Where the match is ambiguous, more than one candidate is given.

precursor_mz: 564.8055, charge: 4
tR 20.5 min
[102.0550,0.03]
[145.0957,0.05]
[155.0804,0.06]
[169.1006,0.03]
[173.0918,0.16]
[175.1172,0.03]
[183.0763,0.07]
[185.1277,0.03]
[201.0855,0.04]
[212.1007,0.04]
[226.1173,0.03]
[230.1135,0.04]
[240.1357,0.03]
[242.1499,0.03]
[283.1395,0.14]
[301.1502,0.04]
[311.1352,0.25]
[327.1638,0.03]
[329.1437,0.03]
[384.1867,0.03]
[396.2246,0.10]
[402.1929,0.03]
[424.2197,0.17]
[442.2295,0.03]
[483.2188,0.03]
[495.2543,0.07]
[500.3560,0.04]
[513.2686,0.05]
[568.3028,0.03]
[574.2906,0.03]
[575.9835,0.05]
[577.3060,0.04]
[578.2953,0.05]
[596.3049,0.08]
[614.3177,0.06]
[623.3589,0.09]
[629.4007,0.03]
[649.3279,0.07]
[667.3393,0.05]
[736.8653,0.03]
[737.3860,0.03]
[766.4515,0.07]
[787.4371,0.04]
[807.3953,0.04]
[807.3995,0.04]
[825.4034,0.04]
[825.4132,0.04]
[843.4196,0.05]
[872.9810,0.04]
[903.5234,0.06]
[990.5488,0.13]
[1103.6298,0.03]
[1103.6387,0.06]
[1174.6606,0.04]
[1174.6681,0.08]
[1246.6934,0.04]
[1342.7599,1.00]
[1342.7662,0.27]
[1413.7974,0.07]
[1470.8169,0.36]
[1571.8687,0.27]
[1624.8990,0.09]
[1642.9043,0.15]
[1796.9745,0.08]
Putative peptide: EAGAIATATGAPAALSHHEVLLR
Certainty: 0.99
Modifications: none; Share of listed intensity explained: 74%; Bonds covered: 18 of 22; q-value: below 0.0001; Stretches of unproven order: E1-A2, G3-A4, V20-L22
Marked peaks: 102.06 is a1+, 173.09 is a2+, 175.12 is y1+, 183.08 is b2-H2O+, 185.13 is int(AI), 201.09 is b2+, 226.12 is int(GAP), 230.11 is a3+, 240.14 is int(APA), 242.15 is int(GAI), 301.15 is a4+, 311.14 is b4-H2O+, 327.16 is int(TGAP), 329.14 is b4+, 424.22 is b5-H2O+, 442.23 is b5+, 495.25 is b6-H2O+, 500.36 is y4+, 513.27 is b6+, 577.31 is int(PAALSH), 596.30 is b7-H2O+, 614.32 is b7+, 623.36 is y11++, 629.40 is y5+, 667.34 is b8-H2O+, 766.45 is y6+, 825.41 is b10-H2O+, 843.42 is b10+, 903.52 is y7+, 990.55 is y8+, 1103.63 is y9+, 1174.67 is y10+, 1342.76 is y12+, 1413.80 is y13+, 1470.82 is y14+, 1571.87 is y15+, 1624.90 is y16-H2O+, 1642.90 is y16+, 1796.97 is y18-H2O+

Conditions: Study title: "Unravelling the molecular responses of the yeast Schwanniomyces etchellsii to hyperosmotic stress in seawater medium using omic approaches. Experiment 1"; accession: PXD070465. Experimental condition: organism: Schwanniomyces etchellsii; strain: CECT 11406; material: yeast cells. The peptides result from digestion with trypsin. MS/MS acquired on TripleTOF 6600+.